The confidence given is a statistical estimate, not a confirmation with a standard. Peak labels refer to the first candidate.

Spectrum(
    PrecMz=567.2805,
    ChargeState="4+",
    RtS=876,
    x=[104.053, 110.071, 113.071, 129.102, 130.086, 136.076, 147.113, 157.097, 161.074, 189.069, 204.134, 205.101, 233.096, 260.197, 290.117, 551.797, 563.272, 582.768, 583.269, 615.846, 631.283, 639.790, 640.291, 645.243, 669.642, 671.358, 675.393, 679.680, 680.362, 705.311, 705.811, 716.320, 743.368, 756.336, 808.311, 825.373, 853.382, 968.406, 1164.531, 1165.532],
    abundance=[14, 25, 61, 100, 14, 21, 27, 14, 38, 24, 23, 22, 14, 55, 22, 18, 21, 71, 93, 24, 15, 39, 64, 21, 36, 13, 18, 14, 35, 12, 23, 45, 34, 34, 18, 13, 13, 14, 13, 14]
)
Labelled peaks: 147.113 y1, 260.197 y2, 551.797 y10(2+), 615.846 y11(2+), 680.362 y12(2+), 679.680 y18(3+), 645.243 b6, 808.311 b7, 1164.531 b10, 582.768 b10(2+), 669.642 b18(3+), 129.102 y1-18, 130.086 y1-17, 671.358 y12-18(2+), 136.076 imm Y, 583.269 b10(2+) iso1, 1165.532 b10 iso1
Shortlist:
1) NDKDGDYVEKGQLEGSRDLK 0.90
Modifications: none | Molecular formula: C94H152N28O37 | Precursor error: +2.5 ppm | Bond coverage: 8 of 19 | Precursor neutral mass: 2265.093 Da | Residues whose order the peaks leave open: N1-D2, K3-D6, G11-D18

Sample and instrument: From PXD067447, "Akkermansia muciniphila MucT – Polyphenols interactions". Taxonomy: Akkermansia muciniphila ATCC BAA-835. The study examines how the gut bacterium Akkermansia muciniphila MucT adapts at the proteome level to dietary proanthocyanidins, with attention to iron acquisition and xenosiderophore uptake. Cultures were grown in basal medium with cranberry PACs, grape skin PACs, urolithin A or a vehicle control, in triplicate, and harvested after 12 and 21 hours. Experimental condition: strain: MucT (ATCC BAA-835); material: cells; medium: basal medium; treatment: vehicle control; time: 12 h. Proteins were subjected to digestion with trypsin. The spectra come from Orbitrap Exploris 480, and fragmentation was by HCD.